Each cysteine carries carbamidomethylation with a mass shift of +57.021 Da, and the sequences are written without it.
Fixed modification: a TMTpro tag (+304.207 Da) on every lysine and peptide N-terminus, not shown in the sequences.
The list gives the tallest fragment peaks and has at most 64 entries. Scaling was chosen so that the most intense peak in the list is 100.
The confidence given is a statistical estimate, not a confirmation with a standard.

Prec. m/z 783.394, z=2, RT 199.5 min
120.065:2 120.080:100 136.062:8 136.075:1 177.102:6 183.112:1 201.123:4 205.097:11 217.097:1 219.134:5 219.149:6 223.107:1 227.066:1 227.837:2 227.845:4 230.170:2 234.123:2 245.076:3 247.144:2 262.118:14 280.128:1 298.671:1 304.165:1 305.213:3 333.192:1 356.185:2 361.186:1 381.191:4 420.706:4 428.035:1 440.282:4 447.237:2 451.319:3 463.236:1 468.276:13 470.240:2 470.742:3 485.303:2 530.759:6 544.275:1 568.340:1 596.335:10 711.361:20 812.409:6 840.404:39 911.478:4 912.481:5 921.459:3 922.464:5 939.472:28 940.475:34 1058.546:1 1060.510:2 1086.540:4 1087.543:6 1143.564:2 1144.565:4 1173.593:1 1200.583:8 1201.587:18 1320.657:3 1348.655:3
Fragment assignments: y1 120.065, imm(F) 120.080, imm(Y) 136.075, int. FG-CO 177.102, y2-H2O 201.123, int. FG 205.097, y2 219.134, int. VF-CO 219.149, int. DE-H2O 227.066, int. DE 245.076, int. VF 247.144, int. FGG 262.118, int. VFG 304.165, whole tag 305.213, int. VFGG 361.186, a1 440.282, b1 468.276, a2 568.340, b2 596.335, b3 711.361, a4 812.409, b4 840.404, a5 911.478, b5-H2O 921.459, b5 939.472, a6 1058.546, b6 1086.540, b7 1143.564, b8 1200.583
Putative peptide: YQDEVFGGFVT
Estimated confidence: near certain, 99%
Alternatives: -
Modified residues: only the fixed ones
Chemical formula: C67[13C]7H105N13[15N]2O22
Calculated mass: 1564.7734 Da
Bond coverage: 10 of 10
Protein match: Ras GTPase-activating protein-binding protein 1 (G3BP1, Q13283)
Position in protein: 133-143
Precursor neutral mass: 1564.773 Da
Specificity: one end was not made by the enzyme

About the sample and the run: Source species: Homo sapiens. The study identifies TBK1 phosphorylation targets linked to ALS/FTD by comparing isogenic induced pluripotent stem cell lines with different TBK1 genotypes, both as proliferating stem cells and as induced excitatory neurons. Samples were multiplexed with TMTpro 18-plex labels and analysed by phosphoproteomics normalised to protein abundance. Sample conditions: method: TMTpro 18-plex, Orbitrap HCD MS2. The protease used was trypsin. Method used for fragmentation: HCD.